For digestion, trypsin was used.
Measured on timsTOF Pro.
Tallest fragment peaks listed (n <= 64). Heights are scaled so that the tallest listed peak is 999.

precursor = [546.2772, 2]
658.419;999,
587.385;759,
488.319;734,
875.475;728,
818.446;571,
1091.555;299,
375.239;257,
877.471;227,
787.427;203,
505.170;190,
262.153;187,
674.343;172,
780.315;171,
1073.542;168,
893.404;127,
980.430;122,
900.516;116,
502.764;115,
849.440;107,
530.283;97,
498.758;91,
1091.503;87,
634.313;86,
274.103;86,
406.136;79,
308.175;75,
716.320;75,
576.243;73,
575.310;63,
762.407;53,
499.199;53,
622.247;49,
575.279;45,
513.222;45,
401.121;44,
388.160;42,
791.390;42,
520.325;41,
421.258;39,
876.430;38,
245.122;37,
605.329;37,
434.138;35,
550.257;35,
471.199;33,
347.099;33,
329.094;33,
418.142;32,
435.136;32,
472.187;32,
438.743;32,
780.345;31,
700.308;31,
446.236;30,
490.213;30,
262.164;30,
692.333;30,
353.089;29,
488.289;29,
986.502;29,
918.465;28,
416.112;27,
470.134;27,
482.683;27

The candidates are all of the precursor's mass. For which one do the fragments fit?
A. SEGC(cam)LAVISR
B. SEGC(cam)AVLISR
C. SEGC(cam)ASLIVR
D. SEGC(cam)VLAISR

Option B, SEGC(cam)AVLISR.

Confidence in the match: 0.99
Labelled peaks: y2-NH3 = 245.122, y2 = 262.153, b3 = 274.103, y3 = 375.239, a4 = 406.136, internal EGC(cam)A = 418.142, b4 = 434.138, y4 = 488.319, y9^2 = 502.764, b5 = 505.170, y5 = 587.385, y6 = 658.419, y7 = 818.446, y8 = 875.475, y9-H2O = 986.502, prec = 1091.555